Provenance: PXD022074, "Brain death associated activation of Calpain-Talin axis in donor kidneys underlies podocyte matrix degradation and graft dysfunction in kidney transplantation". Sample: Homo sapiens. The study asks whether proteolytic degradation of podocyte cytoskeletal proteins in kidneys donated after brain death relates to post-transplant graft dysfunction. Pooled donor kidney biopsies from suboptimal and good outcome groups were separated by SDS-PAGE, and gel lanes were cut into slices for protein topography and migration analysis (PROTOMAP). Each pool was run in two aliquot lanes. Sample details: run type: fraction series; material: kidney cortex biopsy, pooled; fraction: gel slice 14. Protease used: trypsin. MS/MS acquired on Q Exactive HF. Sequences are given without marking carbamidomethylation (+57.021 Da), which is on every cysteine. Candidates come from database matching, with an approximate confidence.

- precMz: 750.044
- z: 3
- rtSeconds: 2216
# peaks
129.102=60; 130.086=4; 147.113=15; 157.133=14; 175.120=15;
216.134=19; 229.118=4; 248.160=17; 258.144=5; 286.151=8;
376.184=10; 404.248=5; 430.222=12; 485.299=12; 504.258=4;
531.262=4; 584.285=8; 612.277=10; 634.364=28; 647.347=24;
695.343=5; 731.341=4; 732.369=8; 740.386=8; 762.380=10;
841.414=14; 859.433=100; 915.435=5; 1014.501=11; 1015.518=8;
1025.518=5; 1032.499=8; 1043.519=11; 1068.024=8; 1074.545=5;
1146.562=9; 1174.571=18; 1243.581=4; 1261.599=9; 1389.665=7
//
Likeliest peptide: IASGRPYNPSMSKPDGWGVTK
Match confidence: 99%
Mods: none | Formula: C99H154N28O30S | Backbone bonds with an ion: 12 of 20 | Protein: Betaine--homocysteine S-methyltransferase 1 (BHMT, Q93088) | Position in protein: 357-377 | Order taken from the database: S3-N8, P9-S10, G16-W17, G18-V19
Assigned peaks:
129.10	y1-H2O
130.09	y1-NH3
147.11	y1
157.13	a2
216.13	internal SK
248.16	y2
258.14	internal GVT
404.25	y4
430.22	b8++
531.26	internal RPYN
612.28	internal PDGWGV
647.35	y6
695.34	b13++
762.38	y7
841.41	y8-H2O
859.43	b8
1025.52	b10-H2O
1032.50	y19++
1043.52	b10
1068.02	y20++
1074.55	y10
1146.56	a11
1174.57	b11
1243.58	b12-H2O
1261.60	b12
1389.67	y13